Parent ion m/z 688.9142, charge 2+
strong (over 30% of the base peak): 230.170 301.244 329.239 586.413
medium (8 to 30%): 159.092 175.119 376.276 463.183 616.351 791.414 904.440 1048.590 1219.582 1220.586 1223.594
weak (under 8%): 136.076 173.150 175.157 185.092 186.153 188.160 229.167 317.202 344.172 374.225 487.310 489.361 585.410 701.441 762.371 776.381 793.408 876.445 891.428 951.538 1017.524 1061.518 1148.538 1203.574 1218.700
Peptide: [+229.1629]-VPSYDPLK[+229.1629] (very strong, 99%)
Formula: C59[13C]8H107N11[15N]2O17
Mass error: +1.6 ppm
Share of listed intensity explained: 69%
Bond coverage: 6 of 7
Protein match: 5'-nucleotidase (NT5E, P21589)
Species: Homo sapiens
Measured neutral mass: 1375.814 Da
Stretches of unproven order: S3-Y4
Fragment ions: 376.276 (y1); 489.361 (y2); 586.413 (y3); 701.441 (y4); 951.538 (y6); 1048.590 (y7); 329.239 (b1); 791.414 (b5); 301.244 (a1); 185.092 (internal PS); 463.183 (internal PSYD); 136.076 (imm. Y); 230.170 (cleaved tag)

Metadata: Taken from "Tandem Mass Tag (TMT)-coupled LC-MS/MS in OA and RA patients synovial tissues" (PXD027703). Derived from Homo sapiens. Sample conditions: run type: fraction series; material: synovial tissue; mixed groups: rheumatoid arthritis pools and osteoarthritis pools; extract: high pH reversed-phase peptide fraction. Enzyme used for proteolysis: trypsin. Instrument used: Q Exactive. Fragmentation used: HCD.